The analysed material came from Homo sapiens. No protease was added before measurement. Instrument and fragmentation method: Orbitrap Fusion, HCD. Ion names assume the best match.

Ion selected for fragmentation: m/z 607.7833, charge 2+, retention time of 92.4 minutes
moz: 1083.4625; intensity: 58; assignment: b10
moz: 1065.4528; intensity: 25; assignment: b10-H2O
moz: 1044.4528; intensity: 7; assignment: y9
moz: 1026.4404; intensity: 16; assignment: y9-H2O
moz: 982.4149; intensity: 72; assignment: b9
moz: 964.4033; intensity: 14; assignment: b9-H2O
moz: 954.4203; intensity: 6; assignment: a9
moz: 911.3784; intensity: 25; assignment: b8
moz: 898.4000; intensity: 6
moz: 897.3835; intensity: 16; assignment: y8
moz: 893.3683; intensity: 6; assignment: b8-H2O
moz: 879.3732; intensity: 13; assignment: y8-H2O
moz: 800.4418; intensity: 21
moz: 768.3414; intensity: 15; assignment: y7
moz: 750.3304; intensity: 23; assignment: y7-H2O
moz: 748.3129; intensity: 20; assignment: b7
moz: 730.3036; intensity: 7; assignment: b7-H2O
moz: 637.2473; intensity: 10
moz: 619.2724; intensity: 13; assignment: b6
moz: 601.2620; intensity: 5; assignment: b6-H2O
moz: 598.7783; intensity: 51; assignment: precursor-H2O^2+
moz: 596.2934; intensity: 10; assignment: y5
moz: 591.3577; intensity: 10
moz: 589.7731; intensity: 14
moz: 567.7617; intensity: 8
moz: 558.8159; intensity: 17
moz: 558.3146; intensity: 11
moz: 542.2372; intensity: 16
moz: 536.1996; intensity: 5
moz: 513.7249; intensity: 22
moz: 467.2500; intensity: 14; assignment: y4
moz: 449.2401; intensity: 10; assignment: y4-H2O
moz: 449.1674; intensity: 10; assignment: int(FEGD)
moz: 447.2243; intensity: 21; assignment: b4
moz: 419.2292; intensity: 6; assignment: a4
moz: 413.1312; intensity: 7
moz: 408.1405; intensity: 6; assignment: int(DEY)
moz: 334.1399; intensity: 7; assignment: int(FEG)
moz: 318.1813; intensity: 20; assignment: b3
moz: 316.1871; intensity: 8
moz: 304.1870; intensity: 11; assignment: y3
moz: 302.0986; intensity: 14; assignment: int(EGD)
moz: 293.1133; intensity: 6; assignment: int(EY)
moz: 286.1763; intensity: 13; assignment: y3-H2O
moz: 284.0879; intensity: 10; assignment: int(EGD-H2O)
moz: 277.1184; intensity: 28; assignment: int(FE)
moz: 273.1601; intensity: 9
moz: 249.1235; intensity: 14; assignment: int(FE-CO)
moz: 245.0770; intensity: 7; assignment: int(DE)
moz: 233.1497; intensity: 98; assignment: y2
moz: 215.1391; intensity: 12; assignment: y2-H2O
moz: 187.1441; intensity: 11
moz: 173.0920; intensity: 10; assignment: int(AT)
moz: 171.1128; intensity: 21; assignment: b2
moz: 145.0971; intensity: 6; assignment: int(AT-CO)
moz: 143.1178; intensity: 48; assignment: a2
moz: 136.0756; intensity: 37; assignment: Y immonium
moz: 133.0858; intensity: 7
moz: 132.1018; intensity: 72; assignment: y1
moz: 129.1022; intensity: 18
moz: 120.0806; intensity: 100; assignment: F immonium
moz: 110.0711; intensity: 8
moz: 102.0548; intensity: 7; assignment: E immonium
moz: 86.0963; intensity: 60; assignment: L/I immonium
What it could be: {"GLFEGDEYATL": 0.99}
Calculated monoisotopic mass: 1213.5503 Da | Precursor error: +1.5 ppm | Measured neutral mass: 1213.552 Da